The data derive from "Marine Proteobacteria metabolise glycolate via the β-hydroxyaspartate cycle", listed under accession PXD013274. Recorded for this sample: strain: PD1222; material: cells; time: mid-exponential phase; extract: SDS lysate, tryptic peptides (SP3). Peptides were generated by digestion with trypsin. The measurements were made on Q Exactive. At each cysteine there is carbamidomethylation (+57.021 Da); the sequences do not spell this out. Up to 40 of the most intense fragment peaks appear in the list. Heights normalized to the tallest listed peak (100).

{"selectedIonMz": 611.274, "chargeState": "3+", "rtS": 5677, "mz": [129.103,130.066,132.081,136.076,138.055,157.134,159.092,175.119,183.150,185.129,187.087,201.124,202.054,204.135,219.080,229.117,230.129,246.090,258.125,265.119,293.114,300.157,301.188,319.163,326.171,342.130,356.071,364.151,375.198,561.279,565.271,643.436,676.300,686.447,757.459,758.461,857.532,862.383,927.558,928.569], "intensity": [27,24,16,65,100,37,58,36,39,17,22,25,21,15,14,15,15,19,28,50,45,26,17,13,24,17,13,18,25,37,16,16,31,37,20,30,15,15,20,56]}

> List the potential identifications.
ALDIDTPEDWDWAER
Assignment confidence: 99%

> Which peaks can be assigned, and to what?
imm. W: 159.09
a2: 157.13
y4: 561.28
y1: 175.12
y5: 676.30
b3: 300.16
y3: 375.20
int PED: 342.13
b2: 185.13
y6: 862.38

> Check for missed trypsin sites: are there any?
The peptide contains none.